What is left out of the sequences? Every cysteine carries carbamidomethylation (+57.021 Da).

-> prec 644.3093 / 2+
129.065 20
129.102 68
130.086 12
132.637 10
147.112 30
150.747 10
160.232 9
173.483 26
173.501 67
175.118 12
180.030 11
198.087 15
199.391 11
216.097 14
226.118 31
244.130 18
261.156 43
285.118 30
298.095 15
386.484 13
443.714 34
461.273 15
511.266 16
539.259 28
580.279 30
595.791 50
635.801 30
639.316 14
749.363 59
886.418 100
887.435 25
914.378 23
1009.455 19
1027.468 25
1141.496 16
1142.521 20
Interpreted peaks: 147.112 [y1], 261.156 [y2], 461.273 [y4], 749.363 [y6], 886.418 [y7], 443.714 [y7^2], 580.279 [y10^2], 129.065 [b2], 216.097 [b3], 539.259 [b6], 914.378 [b9], 1027.468 [b10], 1141.496 [b11], 129.102 [y1-18], 130.086 [y1-17], 244.130 [y2-17], 1142.521 [y10-17], 198.087 [b3-18], 285.118 [b4-18], 1009.455 [b10-18], 635.801 [prec-17^2], 298.095 [internal HC]
Possible sequences:
1. GASSVHCQSLNK	firm
Mods: only the fixed ones
Mass error: +0.2 ppm
Intensity explained: 68%
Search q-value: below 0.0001
Protein match: Complement component receptor 1-like protein (Cr1l, Q64735)
Residues: 317-328
Neutral mass: 1286.604 Da
Order taken from the database: G1-A2, S4-V5, C7-Q8

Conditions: Taxonomy: Mus musculus. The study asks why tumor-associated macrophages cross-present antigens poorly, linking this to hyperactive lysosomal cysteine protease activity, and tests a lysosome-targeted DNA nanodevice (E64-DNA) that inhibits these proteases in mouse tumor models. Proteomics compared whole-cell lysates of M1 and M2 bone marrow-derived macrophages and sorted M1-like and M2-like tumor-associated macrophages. Protease: trypsin. Mass spectrometer Orbitrap Fusion Lumos, fragmentation HCD.